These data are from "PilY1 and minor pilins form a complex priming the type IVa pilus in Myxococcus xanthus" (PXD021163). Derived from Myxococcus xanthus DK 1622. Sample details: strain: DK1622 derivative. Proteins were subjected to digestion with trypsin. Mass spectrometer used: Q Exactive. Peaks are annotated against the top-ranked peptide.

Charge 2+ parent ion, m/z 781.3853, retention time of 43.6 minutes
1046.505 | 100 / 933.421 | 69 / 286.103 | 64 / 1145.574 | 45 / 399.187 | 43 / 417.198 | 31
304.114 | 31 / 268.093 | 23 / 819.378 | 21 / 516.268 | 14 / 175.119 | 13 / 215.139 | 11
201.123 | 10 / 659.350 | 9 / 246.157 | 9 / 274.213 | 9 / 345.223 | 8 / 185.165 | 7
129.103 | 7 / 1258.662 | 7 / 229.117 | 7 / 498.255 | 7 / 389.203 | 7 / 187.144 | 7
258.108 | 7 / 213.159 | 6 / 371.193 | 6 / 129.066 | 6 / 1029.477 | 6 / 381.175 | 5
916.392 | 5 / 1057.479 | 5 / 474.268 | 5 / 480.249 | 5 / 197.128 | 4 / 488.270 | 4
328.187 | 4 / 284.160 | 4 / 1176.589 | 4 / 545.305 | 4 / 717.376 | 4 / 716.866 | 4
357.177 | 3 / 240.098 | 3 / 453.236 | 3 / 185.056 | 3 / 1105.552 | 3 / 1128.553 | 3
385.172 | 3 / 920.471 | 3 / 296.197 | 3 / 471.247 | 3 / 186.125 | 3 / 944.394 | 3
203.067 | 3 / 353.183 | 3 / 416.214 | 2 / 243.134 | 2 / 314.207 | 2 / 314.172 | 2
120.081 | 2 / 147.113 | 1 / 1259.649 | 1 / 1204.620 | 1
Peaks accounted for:
ion	m/z
y1 +R	175.119
y2 +A	246.157
y3 +V	345.223
y4 +E	474.268
y5 +A	545.305
y6 +N	659.350
y7 +C[+57.0215]	819.378
y8 +N	933.421
y9 +I	1046.505
y10 +V	1145.574
y11 +L	1258.662
b2 +DS	203.067
b3 +T	304.114
b4 +L	417.198
b5 +V	516.268
y8-NH3	916.392
y9-NH3	1029.477
y10-NH3	1128.553
b2-H2O	185.056
b3-H2O	286.103
b4-H2O	399.187
b5-H2O	498.255
a4	389.203
a5	488.270
int(LV-CO)	185.165
int(TL-CO)	187.144
int(TL-H2O)	197.128
int(EV-CO)	201.123
int(LV)	213.159
int(TL)	215.139
int(EV)	229.117
int(TLV-H2O)	296.197
int(TLV)	314.207
int(AEVA)	371.193
Rank 1: DSTLVINC[+57.0215]NAEVAR
Probability correct: 0.99
Modifications: carbamidomethylation on C8 | Chemical formula: C63H108N20O24S | Bonds covered: 12 of 13 | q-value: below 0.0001 | Protein match: Ribonuclease, Rne/Rng family (MXAN_5640, Q1D0P4) | Protein's organism: Myxococcus xanthus | Measured neutral mass: 1560.756 Da | Residues the ladder does not order: D1-S2